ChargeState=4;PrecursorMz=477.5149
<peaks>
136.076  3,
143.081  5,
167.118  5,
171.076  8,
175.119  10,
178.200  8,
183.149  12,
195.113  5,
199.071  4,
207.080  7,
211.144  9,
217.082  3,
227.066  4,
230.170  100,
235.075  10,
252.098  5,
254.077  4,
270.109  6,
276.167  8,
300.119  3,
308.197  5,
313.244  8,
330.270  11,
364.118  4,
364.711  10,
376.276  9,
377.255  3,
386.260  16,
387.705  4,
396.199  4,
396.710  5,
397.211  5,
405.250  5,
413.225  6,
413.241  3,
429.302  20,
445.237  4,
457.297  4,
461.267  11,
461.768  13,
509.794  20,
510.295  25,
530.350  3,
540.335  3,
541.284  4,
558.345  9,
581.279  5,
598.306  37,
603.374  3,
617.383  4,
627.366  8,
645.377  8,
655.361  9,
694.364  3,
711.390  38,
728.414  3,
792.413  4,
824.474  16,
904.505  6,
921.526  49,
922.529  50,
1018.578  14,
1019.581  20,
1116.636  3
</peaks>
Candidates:
* M[Oxidation]SEAK[TMT6plex]PPPLLGQHTR	0.99
Modified residues: oxidation on M1 and a TMT 6/10/11-plex tag on K5
Error: +0.4 ppm
Share of listed intensity explained: 69%
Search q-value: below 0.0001
Organism: Mus musculus
Peak annotations: y1 at 175.119 | y2 at 276.167 | y3 at 413.225 | y4 at 541.284 | y5 at 598.306 | y6 at 711.390 | y7 at 824.474 | y8 at 921.526 | y8++ at 461.267 | y9 at 1018.578 | y9++ at 509.794 | b2 at 235.075 | b3 at 364.118 | b5 at 792.413 | b5++ at 396.710 | b6++ at 445.237 | y3-NH3 at 396.199 | y5-NH3 at 581.279 | y6-NH3 at 694.364 | y8-NH3 at 904.505 | b2-CH4SO at 171.076 | b3-CH4SO at 300.119 | b5-CH4SO at 728.414 | b5-H2O++ at 387.705 | a2 at 207.080 | internal PPL at 308.197 | internal PPPL at 405.250 | internal EAK[TMT6plex]-H2O at 540.335 | internal EAK[TMT6plex] at 558.345 | internal SEAK[TMT6plex] at 645.377 | whole tag at 230.170 | y9++ M+1 at 510.295 | y8 M+1 at 922.529

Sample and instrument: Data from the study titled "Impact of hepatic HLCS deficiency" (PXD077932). This sample is of Mus musculus origin. The peptides come from proteins digested with trypsin. Spectra were recorded on Orbitrap Fusion Lumos using HCD fragmentation.